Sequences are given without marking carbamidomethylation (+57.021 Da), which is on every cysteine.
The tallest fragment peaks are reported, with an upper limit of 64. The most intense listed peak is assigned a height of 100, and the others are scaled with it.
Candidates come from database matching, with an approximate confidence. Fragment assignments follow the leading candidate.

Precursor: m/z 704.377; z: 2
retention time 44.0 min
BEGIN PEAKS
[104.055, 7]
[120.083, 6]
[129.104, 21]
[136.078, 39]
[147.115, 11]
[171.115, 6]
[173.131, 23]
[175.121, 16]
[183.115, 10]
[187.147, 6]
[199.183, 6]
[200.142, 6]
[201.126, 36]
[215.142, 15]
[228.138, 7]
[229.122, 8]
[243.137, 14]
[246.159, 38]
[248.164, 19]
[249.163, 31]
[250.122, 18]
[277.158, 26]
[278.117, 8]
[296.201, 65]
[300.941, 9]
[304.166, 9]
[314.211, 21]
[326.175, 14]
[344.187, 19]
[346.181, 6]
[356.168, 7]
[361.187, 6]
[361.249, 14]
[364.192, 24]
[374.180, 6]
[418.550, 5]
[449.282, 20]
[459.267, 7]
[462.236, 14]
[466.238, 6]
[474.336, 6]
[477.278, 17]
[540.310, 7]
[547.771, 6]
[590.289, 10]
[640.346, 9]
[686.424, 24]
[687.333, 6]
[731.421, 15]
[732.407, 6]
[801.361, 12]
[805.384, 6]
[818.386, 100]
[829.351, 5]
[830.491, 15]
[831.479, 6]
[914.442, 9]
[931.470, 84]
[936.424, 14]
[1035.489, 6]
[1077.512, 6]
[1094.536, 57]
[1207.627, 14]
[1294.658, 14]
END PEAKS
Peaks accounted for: 175.121 [y1 +R]; 246.159 [y2 +A]; 361.187 [y3 +D]; 462.236 [y4 +T]; 818.386 [y7 +NNQ]; 931.470 [y8 +I]; 466.238 [y8++]; 1094.536 [y9 +Y]; 547.771 [y9++]; 1207.627 [y10 +L]; 1294.658 [y11 +S]; 201.126 [b2 +IS]; 314.211 [b3 +L]; 477.278 [b4 +Y]; 801.361 [y7-NH3]; 914.442 [y8-NH3]; 1077.512 [y9-NH3]; 183.115 [b2-H2O]; 296.201 [b3-H2O]; 459.267 [b4-H2O]; 173.131 [a2]; 449.282 [a4]; 200.142 [int IN-CO]; 228.138 [int IN]; 249.163 [int LY-CO]; 277.158 [int LY]; 346.181 [int SLY-H2O]; 364.192 [int SLY]; 136.078 [imm(Y)]
Interpretation: ISLYINNQTDAR
Certainty: confident
Could also be: none close
Explained intensity: 67%; Cleavages seen: 9 of 11; From protein: SNF2 helicase associated domain-containing protein (RAK27_05720, A0AAW9JRB4); Location: 290-301

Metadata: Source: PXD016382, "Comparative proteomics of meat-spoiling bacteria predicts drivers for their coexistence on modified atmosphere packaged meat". Conditions of this sample: material: bacterial cells; medium: meat simulation medium; time: exponential growth phase. Digested with trypsin. MS/MS on Q Exactive HF-X, fragmentation by HCD.